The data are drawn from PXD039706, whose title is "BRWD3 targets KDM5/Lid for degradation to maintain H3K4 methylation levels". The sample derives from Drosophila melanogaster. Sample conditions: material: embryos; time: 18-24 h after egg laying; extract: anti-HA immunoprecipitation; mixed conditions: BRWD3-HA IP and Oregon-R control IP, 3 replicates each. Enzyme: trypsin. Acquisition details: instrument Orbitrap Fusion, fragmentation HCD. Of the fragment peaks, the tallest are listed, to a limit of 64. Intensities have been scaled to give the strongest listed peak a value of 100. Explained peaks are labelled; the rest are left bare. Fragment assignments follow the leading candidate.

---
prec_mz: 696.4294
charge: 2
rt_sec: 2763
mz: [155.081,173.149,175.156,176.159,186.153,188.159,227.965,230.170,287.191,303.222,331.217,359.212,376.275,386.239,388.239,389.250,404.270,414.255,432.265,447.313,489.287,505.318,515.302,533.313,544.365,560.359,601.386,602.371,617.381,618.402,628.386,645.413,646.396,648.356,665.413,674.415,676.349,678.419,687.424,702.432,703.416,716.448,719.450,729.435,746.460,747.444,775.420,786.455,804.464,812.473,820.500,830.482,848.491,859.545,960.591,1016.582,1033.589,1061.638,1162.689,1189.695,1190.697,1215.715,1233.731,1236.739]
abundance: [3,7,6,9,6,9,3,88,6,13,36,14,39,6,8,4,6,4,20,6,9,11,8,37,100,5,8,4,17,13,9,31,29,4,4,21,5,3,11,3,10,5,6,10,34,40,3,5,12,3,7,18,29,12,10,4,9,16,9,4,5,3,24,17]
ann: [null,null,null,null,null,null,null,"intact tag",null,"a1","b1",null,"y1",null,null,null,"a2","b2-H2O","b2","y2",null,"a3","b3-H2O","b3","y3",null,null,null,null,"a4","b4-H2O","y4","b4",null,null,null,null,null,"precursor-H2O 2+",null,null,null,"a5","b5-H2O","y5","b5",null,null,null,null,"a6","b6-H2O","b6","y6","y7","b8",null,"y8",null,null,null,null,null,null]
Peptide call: [+229.1629]-TTTLTTPAK[+229.1629], probability 0.99
Molecular formula: C56[13C]8H112N12[15N]2O19
Calculated mass: 1390.8437 Da
Precursor mass error: +0.4 ppm
Residues whose order the peaks leave open: none